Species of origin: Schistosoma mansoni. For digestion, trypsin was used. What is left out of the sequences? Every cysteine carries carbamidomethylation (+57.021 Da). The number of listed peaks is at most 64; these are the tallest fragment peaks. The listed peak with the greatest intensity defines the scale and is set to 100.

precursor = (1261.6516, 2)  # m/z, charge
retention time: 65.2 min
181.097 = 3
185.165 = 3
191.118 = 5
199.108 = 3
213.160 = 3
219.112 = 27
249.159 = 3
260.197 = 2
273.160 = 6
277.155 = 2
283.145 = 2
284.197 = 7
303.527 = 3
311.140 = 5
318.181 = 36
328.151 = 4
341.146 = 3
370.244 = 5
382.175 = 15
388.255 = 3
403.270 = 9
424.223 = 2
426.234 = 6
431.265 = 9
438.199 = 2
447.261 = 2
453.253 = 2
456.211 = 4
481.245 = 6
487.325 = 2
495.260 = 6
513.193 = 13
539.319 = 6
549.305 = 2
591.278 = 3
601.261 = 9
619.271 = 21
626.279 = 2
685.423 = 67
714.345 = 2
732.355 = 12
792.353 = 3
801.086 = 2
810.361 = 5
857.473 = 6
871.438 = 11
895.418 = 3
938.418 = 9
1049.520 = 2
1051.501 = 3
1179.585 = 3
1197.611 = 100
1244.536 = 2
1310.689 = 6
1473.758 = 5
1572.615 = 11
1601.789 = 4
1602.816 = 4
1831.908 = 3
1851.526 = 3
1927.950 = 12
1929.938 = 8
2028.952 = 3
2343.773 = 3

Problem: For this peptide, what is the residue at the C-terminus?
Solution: Lysine [K].

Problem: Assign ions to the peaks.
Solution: y11 (1197.611) | y6 (685.423) | b3 (318.181) | b2 (219.112) | int(PTEGAY) (619.271) | int(PNEGD) (513.193) | b4 (431.265) | a4 (403.270) | int(AVI) (284.197) | int(PTVQ) (426.234) | y8 (857.473) | y12 (1310.689) | int(PTVQI) (539.319) | y13 (1473.758) | y3-H2O (370.244) | a2 (191.118) | int(PTE) (328.151) | int(PTEGA) (456.211) | int(PT-H2O) (181.097) | int(PNE) (341.146) | int(PT) (199.108) | int(IY-CO) (249.159) | int(VI-CO) (185.165) | y17 (1831.908) | y3 (388.255) | int(VI) (213.160) | int(IY) (277.155) | b10 (1049.520) | y4 (487.325) | y2 (260.197) | int(AVIY) (447.261)

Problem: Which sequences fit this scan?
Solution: FAVIYPTEGAYIPNEGDPTVQIK
Posterior probability: 90%
Other contenders: none found

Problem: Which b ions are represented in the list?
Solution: b2, b3, b4 and b10.

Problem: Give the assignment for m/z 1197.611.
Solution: The signal at m/z 1197.611 is annotated y11: the last 11 residues (PNEGDPTVQIK), charge 1+.